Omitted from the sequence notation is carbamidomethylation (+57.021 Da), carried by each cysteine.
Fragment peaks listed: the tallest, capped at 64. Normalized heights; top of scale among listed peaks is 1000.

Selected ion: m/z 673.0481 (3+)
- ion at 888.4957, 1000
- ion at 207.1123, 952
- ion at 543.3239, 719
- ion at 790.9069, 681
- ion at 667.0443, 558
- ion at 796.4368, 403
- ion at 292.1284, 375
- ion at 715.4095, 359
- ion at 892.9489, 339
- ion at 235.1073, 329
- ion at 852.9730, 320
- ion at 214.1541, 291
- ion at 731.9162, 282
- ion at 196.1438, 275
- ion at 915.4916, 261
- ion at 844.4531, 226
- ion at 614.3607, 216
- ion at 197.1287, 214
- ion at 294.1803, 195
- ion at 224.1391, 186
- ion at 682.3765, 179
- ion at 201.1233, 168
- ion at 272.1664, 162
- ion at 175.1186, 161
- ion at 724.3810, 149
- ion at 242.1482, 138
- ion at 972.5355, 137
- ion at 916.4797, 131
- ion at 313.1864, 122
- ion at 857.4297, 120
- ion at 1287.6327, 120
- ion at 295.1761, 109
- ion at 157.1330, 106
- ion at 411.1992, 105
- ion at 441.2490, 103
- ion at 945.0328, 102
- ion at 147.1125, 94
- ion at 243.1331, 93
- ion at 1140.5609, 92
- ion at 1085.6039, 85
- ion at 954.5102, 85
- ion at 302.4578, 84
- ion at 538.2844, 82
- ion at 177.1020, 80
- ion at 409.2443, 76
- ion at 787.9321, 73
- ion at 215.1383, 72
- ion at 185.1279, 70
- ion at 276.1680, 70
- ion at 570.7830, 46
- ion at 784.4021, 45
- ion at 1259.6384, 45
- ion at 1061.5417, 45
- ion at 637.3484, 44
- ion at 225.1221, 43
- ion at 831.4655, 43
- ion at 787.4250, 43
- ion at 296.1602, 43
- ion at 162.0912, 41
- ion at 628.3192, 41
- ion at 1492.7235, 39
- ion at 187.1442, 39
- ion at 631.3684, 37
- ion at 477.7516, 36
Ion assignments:
y1 175.1186
y5 543.3239
y5++ 272.1664
y6 614.3607
y7 715.4095
y13++ 682.3765
y14++ 731.9162
y15++ 796.4368
y16++ 852.9730
y17++ 888.4957
y18++ 945.0328
b2 242.1482
b3 313.1864
y15-H2O++ 787.4250
y15-NH3++ 787.9321
y16-NH3++ 844.4531
b2-H2O 224.1391
b2-NH3 225.1221
b3-H2O 295.1761
b3-NH3 296.1602
b4-NH3 409.2443
b5-NH3 538.2844
b6-NH3 637.3484
a2 214.1541
parent-H2O+++ 667.0443
int LA-CO 157.1330
int LA 185.1279
int TL-CO 187.1442
int TL-H2O 197.1287
int VT 201.1233
int TL 215.1383
int LE 243.1331
Assignment: QLALEVIVTLAETAPATVR, carrying a sodium ion in place of a proton (+21.982 Da) at an undetermined site
Confidence: fairly high
From protein: TOG domain-containing protein (100114314, A0A7M7G908); Residues: 275-293; Measured neutral mass: 2016.122 Da

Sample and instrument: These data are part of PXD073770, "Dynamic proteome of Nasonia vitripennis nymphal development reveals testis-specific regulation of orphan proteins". Organism of origin: Nasonia vitripennis. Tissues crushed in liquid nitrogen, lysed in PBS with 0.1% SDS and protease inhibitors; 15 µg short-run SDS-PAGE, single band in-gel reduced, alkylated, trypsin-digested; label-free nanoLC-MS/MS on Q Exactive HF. The digest was prepared with trypsin. Data acquired on Q Exactive HF.